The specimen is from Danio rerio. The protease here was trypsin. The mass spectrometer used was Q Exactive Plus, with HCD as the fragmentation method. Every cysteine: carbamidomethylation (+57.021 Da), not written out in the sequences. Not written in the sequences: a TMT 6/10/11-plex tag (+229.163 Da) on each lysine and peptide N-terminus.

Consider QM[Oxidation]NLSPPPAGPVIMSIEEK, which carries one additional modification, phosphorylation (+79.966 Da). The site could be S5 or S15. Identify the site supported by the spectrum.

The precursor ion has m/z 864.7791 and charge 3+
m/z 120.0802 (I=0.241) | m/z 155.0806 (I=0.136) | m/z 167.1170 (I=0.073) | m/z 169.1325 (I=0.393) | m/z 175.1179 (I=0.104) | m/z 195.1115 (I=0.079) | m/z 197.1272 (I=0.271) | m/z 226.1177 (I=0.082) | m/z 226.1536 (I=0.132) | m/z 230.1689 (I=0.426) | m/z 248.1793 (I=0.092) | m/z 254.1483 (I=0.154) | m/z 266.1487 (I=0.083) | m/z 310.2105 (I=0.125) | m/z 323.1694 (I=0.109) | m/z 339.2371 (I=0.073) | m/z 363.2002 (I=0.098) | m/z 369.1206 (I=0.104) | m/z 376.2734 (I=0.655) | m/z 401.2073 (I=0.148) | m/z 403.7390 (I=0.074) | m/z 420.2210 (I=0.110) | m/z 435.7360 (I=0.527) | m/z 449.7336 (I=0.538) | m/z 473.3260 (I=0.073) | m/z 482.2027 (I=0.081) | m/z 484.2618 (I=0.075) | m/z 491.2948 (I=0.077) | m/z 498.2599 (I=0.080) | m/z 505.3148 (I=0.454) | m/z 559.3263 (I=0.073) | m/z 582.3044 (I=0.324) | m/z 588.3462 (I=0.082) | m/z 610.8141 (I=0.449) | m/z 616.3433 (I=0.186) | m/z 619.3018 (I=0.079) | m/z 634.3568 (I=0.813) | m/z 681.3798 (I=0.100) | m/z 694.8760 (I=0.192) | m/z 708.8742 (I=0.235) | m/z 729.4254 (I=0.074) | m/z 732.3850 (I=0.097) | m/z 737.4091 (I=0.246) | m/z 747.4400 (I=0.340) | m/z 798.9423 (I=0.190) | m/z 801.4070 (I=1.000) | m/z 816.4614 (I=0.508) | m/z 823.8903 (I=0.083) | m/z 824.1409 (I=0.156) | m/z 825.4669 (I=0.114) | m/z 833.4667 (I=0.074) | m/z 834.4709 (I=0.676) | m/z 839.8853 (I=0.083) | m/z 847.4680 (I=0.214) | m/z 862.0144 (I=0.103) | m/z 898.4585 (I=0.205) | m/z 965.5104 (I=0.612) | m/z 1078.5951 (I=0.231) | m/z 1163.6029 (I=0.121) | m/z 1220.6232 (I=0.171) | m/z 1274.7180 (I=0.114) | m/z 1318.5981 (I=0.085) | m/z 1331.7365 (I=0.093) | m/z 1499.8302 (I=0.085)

Answer: S5 (QM[Oxidation]NLS[Phospho]PPPAGPVIMSIEEK). The modification must be on S5, not on S15, to fit y5 at 834.4709, y6 at 965.5104 and y7 at 1078.5951.

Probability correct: 0.99
Fragment matches: y1 = 376.2734 | y2 = 505.3148 | y3 = 634.3568 | y4 = 747.4400 | y5 = 834.4709 | y6 = 965.5104 | y7 = 1078.5951 | y9 = 1274.7180 | y10 = 1331.7365 | y12 = 1499.8302 | y13²⁺ = 798.9423 | y14²⁺ = 847.4680 | b3 = 619.3018 | b4 = 732.3850 | b10 = 1318.5981 | y3-H2O = 616.3433 | y4-H2O = 729.4254 | y5-H2O = 816.4614 | b5-H3PO4 = 801.4070 | b6-H3PO4 = 898.4585 | b9-H3PO4 = 1163.6029 | b10-H3PO4 = 1220.6232 | internal-GP = 155.0806 | internal-PP-CO = 167.1170 | internal-PV-CO = 169.1325 | internal-PP = 195.1115 | internal-PV = 197.1272 | internal-PAG = 226.1177 | internal-GPV = 254.1483 | internal-PPA = 266.1487 | internal-PVI = 310.2105 | internal-PPAG = 323.1694 | internal-PPPA = 363.2002 | internal-PPPAG = 420.2210 | cleaved tag = 230.1689